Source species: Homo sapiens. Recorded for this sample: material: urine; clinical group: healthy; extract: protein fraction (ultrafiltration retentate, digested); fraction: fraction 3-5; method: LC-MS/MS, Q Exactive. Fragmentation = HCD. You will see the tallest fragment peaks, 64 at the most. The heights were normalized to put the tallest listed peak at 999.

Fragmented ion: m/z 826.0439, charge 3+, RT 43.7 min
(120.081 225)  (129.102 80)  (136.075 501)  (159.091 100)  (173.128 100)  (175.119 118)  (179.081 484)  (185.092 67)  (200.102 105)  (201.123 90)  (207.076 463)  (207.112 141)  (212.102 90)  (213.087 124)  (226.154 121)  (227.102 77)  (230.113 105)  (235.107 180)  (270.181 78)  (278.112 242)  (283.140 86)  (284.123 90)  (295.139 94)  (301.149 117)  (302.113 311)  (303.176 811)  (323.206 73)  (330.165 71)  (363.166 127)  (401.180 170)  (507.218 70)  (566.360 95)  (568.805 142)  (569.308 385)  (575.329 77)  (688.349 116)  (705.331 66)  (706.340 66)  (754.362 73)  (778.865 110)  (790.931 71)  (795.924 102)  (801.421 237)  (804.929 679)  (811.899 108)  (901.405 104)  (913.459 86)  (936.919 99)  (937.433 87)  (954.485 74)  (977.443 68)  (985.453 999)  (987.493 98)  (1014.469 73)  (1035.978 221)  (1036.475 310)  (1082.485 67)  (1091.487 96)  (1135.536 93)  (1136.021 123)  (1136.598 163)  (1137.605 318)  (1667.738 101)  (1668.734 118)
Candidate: [Carbamyl]-YAQTPANMFYIVAC[Carbamidomethyl]DNRDQR
Confidence: 99%
Modifications: carbamylation on the N-terminus and carbamidomethylation on C14
Protein's organism: Homo sapiens
Neutral mass: 2475.110 Da
Stretches of unproven order: N7-M8, Y10-D15, N16-D18
Fragment assignments:
y1: 175.119
y2: 303.176
y5: 688.349
y11++: 705.331
y12++: 778.865
y14++: 901.405
y15++: 936.919
y16++: 985.453
y17++: 1035.978
b1: 207.076
b2: 278.112
b4: 507.218
y3-NH3: 401.180
y18-NH3++: 1091.487
a1: 179.081
internal AQ: 200.102
internal QT-H2O: 212.102
internal QT: 230.113
internal PAN: 283.140
internal AQT: 301.149
imm(F): 120.081
imm(Y): 136.075
y17++ M+1: 1036.475